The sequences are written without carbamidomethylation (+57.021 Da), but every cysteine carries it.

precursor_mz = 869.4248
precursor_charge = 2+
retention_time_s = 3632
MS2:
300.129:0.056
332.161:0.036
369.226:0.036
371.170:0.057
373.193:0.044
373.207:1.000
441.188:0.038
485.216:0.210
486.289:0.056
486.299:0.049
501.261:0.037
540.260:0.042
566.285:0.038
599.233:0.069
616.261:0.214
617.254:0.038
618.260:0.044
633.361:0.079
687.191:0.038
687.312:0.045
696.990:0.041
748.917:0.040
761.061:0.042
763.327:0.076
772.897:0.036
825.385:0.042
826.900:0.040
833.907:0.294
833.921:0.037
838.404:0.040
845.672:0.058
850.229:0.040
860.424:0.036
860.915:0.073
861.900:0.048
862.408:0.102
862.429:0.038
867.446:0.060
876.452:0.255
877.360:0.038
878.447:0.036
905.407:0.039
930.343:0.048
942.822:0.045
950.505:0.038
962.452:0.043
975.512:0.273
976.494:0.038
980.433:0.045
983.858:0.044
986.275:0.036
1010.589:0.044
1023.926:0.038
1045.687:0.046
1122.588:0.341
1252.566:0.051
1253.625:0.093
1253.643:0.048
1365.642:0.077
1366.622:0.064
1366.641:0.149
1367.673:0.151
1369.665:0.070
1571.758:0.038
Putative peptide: APAMNMFVNEFLPEK 0.99
Modified residues: none; Formula: C79H120N18O22S2; Calculated mass: 1736.8266 Da; Precursor error: +4.9 ppm; Explained intensity: 64%; Organism: Candidatus Lokiarchaeum; Residues the ladder does not order: P2-M4, N9-E10, P13-K15
Fragment ions: b4 = 371.170 | y3 = 373.207 | b5 = 485.216 | y4 = 486.289 | b6-NH3 = 599.233 | b6 = 616.261 | y5 = 633.361 | b7 = 763.327 | y14-NH3++ = 825.385 | y14++ = 833.907 | precursor-H2O++ = 860.424 | precursor-NH3++ = 860.915 | b8 = 862.408 | y7 = 876.452 | y8 = 975.512 | y9 = 1122.588 | b11 = 1252.566 | y10 = 1253.625 | b12 = 1365.642 | y11 = 1367.673

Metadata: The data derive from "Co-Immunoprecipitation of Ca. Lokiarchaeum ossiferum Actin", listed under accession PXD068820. Sample species: Candidatus Lokiarchaeum ossiferum. Sample details: material: formaldehyde-crosslinked cell lysate; treatment: anti-Lokiactin antibody pull-down; extract: immunoprecipitation, on-bead digest. Protein digestion was performed with trypsin. Instrument = timsTOF HT.